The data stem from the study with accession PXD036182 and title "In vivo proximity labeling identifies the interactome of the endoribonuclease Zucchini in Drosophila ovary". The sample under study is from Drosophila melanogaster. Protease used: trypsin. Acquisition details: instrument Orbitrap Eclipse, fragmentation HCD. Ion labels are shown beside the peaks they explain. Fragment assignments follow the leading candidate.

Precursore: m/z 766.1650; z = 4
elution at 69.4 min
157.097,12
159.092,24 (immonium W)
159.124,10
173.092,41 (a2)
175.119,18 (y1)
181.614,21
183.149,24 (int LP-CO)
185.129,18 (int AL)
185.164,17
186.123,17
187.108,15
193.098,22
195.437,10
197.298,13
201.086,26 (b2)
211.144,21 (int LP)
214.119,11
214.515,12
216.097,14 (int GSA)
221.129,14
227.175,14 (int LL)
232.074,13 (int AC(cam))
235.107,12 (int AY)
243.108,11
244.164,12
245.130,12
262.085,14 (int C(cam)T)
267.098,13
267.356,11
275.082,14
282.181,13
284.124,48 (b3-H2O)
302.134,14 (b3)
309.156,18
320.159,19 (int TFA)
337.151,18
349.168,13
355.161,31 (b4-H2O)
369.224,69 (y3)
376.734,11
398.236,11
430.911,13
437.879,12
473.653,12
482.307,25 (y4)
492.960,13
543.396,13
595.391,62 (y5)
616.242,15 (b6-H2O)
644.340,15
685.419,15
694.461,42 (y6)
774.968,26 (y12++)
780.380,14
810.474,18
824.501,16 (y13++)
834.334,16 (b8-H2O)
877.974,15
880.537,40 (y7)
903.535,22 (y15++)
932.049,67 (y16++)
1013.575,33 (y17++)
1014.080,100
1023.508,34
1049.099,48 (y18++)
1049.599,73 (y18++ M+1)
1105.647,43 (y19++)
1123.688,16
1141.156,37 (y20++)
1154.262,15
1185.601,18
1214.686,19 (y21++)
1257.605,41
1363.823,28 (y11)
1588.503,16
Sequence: EATAC(cam)TFALAYGSAVK(cam)QINKWVLLPPR (prob. 75%) or EATAC(cam)TFALAYGSAVKQINK(cam)WVLLPPR (prob. 10%)
The site of the modification is ambiguous.
Measured neutral mass: 3060.631 Da